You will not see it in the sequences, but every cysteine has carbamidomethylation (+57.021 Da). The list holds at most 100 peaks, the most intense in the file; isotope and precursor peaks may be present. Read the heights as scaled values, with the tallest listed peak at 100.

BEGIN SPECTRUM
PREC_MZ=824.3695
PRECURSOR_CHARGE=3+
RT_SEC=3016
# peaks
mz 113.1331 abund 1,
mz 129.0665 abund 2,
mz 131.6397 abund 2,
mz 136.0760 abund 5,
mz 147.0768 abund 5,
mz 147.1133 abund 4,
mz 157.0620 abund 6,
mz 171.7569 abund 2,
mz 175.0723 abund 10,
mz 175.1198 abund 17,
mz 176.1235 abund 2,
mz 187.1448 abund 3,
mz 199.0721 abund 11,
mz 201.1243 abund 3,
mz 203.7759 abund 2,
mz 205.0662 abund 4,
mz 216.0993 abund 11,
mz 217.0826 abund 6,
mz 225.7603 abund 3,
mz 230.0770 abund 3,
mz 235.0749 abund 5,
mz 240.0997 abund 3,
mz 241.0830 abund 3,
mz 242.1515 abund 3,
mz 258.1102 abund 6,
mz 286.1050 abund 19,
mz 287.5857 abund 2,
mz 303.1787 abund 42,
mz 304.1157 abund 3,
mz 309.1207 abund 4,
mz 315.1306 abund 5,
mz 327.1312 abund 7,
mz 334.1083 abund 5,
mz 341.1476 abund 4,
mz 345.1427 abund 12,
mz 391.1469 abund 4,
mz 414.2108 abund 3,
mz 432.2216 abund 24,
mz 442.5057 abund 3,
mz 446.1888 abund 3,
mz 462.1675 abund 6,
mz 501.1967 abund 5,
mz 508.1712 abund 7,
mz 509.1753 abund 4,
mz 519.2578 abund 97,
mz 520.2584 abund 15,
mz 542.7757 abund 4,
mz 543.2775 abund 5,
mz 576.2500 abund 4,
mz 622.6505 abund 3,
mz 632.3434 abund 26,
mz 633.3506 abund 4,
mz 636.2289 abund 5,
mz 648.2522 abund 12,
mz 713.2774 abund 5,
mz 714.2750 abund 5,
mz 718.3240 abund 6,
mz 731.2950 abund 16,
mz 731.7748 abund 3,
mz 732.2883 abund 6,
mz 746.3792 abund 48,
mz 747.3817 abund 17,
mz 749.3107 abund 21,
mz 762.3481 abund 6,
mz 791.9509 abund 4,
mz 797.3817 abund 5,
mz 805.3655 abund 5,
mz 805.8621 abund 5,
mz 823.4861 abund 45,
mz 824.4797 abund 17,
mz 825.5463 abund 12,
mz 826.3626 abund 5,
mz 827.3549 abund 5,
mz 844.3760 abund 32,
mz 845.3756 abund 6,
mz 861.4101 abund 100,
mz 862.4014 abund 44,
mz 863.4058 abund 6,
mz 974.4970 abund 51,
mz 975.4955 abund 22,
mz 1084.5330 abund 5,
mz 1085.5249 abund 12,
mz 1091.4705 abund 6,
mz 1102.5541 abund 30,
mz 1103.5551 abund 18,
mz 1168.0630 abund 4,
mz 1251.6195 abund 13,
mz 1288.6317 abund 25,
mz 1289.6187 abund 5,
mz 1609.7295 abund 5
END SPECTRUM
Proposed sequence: SSESQETISSM(ox)GEQLDNLSEQR (0.99)
Monoisotopic mass: 2470.0766 Da | Error: +4.1 ppm | Matched intensity: 74% | Bonds covered: 16 of 21 | From protein: Protein Mdm4 (MDM4, O15151) | Species: Homo sapiens | Stretches of unproven order: Q5-E6, T7-I8, G12-E13
Marked peaks:
* 147.0768 = a2
* 157.0620 = b2-H2O
* 175.0723 = b2
* 175.1198 = y1
* 176.1235 = y1 isotope
* 199.0721 = int SE-H2O
* 201.1243 = int IS
* 205.0662 = int M(ox)G
* 216.0993 = int SQ
* 217.0826 = int SE
* 230.0770 = int DN
* 235.0749 = int SM(ox)
* 240.0997 = int QE-H2O
* 242.1515 = int QL
* 258.1102 = int QE
* 286.1050 = b3-H2O
* 303.1787 = y2
* 304.1157 = b3
* 315.1306 = int GEQ
* 327.1312 = int ESQ-H2O
* 334.1083 = int M(ox)GE
* 345.1427 = int ESQ
* 391.1469 = b4
* 414.2108 = y3-H2O
* 432.2216 = y3
* 446.1888 = int SQET
* 462.1675 = int M(ox)GEQ
* 501.1967 = b5-H2O
* 519.2578 = y4
* 520.2584 = y4 isotope
* 542.7757 = y9-H2O²⁺
* 543.2775 = y9-H2O²⁺ isotope
* 632.3434 = y5
* 633.3506 = y5 isotope
* 648.2522 = b6
* 718.3240 = y12²⁺
* 731.2950 = b7-H2O
* 746.3792 = y6
* 747.3817 = y6 isotope
* 805.3655 = y14²⁺
* 805.8621 = y14²⁺ isotope
* 844.3760 = b8-H2O
* 845.3756 = b8-H2O isotope
* 861.4101 = y7
* 974.4970 = y8
* 975.4955 = y8 isotope
* 1084.5330 = y9-H2O
* 1085.5249 = y9-NH3
* 1102.5541 = y9
* 1103.5551 = y9 isotope
* 1288.6317 = y11
* 1609.7295 = y14

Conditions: Sample from Homo sapiens. Fragmented using HCD.